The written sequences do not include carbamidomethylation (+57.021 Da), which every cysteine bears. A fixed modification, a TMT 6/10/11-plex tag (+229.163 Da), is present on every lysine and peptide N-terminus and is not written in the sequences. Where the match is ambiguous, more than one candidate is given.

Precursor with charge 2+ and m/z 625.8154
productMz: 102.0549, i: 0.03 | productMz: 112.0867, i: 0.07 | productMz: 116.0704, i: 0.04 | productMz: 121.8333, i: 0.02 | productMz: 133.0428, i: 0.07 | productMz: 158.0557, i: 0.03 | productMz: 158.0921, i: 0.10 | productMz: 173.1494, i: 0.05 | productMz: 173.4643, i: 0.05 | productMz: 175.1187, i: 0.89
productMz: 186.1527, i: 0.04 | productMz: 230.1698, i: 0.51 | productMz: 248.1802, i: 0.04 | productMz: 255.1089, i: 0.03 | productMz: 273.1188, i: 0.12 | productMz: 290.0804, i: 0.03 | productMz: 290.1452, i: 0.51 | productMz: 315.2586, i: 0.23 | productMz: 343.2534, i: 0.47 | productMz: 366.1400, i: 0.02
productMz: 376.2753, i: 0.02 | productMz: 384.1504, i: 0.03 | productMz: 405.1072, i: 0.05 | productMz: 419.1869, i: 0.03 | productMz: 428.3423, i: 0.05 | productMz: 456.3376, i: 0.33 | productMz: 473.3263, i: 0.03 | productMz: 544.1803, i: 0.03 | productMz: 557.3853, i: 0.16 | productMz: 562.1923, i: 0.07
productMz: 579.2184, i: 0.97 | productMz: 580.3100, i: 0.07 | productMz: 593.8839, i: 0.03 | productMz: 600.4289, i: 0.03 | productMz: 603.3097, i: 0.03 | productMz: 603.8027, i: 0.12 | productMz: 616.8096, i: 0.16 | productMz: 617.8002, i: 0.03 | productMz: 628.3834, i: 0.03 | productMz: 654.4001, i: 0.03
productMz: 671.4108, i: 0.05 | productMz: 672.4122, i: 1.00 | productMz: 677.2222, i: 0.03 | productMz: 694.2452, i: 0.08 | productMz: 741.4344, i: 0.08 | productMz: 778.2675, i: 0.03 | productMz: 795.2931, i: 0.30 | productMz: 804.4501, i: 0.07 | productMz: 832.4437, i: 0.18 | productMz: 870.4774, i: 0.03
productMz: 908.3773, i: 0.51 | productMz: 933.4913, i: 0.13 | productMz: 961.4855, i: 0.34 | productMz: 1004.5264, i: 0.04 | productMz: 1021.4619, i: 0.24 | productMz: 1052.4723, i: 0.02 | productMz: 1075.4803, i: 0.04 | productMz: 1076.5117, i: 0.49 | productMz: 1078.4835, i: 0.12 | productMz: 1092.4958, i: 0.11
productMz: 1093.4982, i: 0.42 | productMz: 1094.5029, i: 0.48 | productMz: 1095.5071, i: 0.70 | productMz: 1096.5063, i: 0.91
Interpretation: LITDCEDR
Chance of being right: 0.99
Chemical formula: C48[13C]4H88N13[15N]O19S
Mass error: -1.0 ppm
Backbone bonds with an ion: 7 of 7
Protein: Acetyl-CoA hydrolase (CTHT_0015140, G0S1X1)
Residues: 207-214
Species: Chaetomium thermophilum
Cleavage: one end was not made by the enzyme
Annotation:
| m/z | ion |
|---|---|
| 175.1187 | y1 |
| 290.1452 | y2 |
| 419.1869 | y3 |
| 579.2184 | y4 |
| 694.2452 | y5 |
| 795.2931 | y6 |
| 908.3773 | y7 |
| 343.2534 | b1 |
| 456.3376 | b2 |
| 557.3853 | b3 |
| 672.4122 | b4 |
| 832.4437 | b5 |
| 961.4855 | b6 |
| 1076.5117 | b7 |
| 158.0921 | y1-NH3 |
| 273.1188 | y2-NH3 |
| 562.1923 | y4-NH3 |
| 677.2222 | y5-NH3 |
| 778.2675 | y6-NH3 |
| 654.4001 | b4-H2O |
| 315.2586 | a1 |
| 428.3423 | a2 |
| 804.4501 | a5 |
| 933.4913 | a6 |
| 616.8096 | precursor-H2O 2+ |
| 290.0804 | internal CE |
| 405.1072 | internal DCE |
| 102.0549 | Imm-E |
| 112.0867 | Imm-R-NH3 |
| 133.0428 | Imm-C(cam) |
| 230.1698 | whole tag |

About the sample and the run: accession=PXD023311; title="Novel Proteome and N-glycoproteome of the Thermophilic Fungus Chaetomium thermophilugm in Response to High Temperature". Origin (species): Thermochaetoides thermophila. Sample conditions: strain: CGMCC 3.17990; material: mycelium; medium: CCM medium; time: 3 days growth; temperature: 30, 50 and 55 °C mixed in one TMT set; fraction: 1. Proteolysis: trypsin. Instrument used: Q Exactive Plus. Fragmentation used: HCD.